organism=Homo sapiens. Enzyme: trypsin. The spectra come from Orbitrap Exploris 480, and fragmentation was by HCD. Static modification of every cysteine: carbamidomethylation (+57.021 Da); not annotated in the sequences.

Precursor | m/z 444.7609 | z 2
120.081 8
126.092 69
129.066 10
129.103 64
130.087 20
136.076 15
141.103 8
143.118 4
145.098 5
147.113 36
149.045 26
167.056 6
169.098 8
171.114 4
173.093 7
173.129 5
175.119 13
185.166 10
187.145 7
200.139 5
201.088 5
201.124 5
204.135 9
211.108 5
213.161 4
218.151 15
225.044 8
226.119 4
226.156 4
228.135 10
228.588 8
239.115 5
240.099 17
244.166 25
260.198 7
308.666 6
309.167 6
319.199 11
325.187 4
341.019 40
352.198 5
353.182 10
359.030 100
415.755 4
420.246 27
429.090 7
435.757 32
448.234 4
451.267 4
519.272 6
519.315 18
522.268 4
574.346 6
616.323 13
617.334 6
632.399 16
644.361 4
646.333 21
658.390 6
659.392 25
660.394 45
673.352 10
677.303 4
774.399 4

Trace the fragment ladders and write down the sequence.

In neutral form, the 2+ precursor at m/z 444.7609 has a mass of 887.507 Da.

y ladder as read from the C-terminus, with water plus a proton (19.018) as the base:
y1 147.113: +128.095 = K
y2 218.151: +71.038 = A
y3 319.199: +101.048 = T
y4 420.246: +101.047 = T
y5 519.315: +99.069 = V
y6 632.399: +113.084 = L/I
The gap from the last y ion to the whole peptide (MH+) is 256.12, which corresponds to perhaps Q + Q

From these steps alone: [256.12]LVTTAK. Read L as L or I.

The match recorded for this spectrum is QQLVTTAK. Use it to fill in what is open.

256.12 = QQ (calculated 256.117)
The whole peptide comes to 887.508 Da, against 887.507 measured.

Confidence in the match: near certain, 99%
Identified fragments:
m/z 129.103: y1-H2O
m/z 130.087: y1-NH3
m/z 147.113: y1
m/z 200.139: y2-H2O
m/z 201.124: y2-NH3
m/z 218.151: y2
m/z 239.115: b2-H2O
m/z 240.099: b2-NH3
m/z 319.199: y3
m/z 352.198: b3-H2O
m/z 353.182: b3-NH3
m/z 420.246: y4
m/z 435.757: parent-H2O++
m/z 451.267: b4-H2O
m/z 519.315: y5
m/z 632.399: y6